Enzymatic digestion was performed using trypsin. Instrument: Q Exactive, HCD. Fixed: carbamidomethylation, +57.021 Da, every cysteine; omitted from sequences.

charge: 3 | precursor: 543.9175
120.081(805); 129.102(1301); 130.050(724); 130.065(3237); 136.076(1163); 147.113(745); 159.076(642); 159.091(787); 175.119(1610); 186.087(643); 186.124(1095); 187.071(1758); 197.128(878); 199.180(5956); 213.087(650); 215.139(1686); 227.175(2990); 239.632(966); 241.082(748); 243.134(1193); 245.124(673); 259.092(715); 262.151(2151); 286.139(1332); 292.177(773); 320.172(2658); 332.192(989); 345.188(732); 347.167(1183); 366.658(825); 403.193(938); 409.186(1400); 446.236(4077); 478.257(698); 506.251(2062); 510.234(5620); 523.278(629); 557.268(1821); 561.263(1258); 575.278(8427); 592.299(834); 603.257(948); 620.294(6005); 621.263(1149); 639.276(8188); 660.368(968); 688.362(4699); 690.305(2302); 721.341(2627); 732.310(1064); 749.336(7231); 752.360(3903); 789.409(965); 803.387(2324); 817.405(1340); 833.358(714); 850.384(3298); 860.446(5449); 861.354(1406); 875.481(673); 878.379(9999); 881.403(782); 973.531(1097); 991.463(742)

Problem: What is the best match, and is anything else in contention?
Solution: RYWNEEIETM(ox)SR [0.99]

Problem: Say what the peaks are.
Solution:
  136.08 Imm-Y
  159.09 Imm-W
  175.12 y1
  215.14 EI-CO internal
  241.08 EE-H2O internal
  243.13 EI internal
  245.12 y2-NH3
  259.09 EE internal
  262.15 y2
  292.18 a2
  320.17 b2
  345.19 y3-CH4SO
  366.66 b5-NH3²⁺
  409.19 y3
  446.24 y4-CH4SO
  478.26 a3
  506.25 b3
  510.23 y4
  575.28 y5-CH4SO
  592.30 a4
  620.29 b4
  621.26 y5-H2O
  639.28 y5
  688.36 y6-CH4SO
  721.34 a5
  732.31 b5-NH3
  749.34 b5
  752.36 y6
  817.41 y7-CH4SO
  850.38 a6
  861.35 b6-NH3
  878.38 b6
  881.40 y7
  991.46 b7
Probable second peptide in the scan: ILAESLQANK [z=2] - y1 147.11, b2 227.18, y3 332.19, y6 660.37, y7 789.41, y8 860.45, y9 973.53